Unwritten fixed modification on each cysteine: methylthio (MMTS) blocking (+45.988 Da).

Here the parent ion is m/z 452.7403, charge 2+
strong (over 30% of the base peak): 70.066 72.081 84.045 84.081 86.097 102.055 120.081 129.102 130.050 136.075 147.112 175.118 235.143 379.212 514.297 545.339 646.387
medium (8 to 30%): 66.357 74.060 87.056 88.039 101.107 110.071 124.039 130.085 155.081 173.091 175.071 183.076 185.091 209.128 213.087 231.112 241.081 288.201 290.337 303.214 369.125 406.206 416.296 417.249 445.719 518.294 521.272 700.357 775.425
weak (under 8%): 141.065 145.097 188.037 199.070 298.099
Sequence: [+42.0106]-SETELRK
Estimated probability: 0.95
Competing matches: none
Mods: acetylation on the N-terminus; Molecular formula: C37H65N11O15; Error: -0.1 ppm; Matched intensity: 48%; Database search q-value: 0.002; Source protein: Sterol 24-C-methyltransferase ERG6 (ERG6, P25087); Protein positions: 2-8; Observed mass: 903.466 Da; Residues whose order the peaks leave open: none
Peak identities:
- 147.112: y(1)
- 303.214: y(2)
- 416.296: y(3)
- 545.339: y(4)
- 646.387: y(5)
- 775.425: y(6)
- 130.050: b(1)
- 129.102: y(1)-H2O
- 130.085: y(1)-NH3
- 379.212: y(6)-H2O^2+
- 241.081: b(2)-H2O
- 102.055: a(1)
- 74.060: imm. T
- 84.045: imm. E-H2O
- 84.081: imm. K-NH3
- 86.097: imm. L/I
- 101.107: imm. K

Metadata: Sample species: Saccharomyces cerevisiae. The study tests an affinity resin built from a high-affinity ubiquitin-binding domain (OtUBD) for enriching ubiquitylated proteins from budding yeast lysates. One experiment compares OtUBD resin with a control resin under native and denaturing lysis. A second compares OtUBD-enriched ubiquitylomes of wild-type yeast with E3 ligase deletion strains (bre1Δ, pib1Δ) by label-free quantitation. The proteins underwent trypsin digestion. Mass spectrometer used: Q Exactive.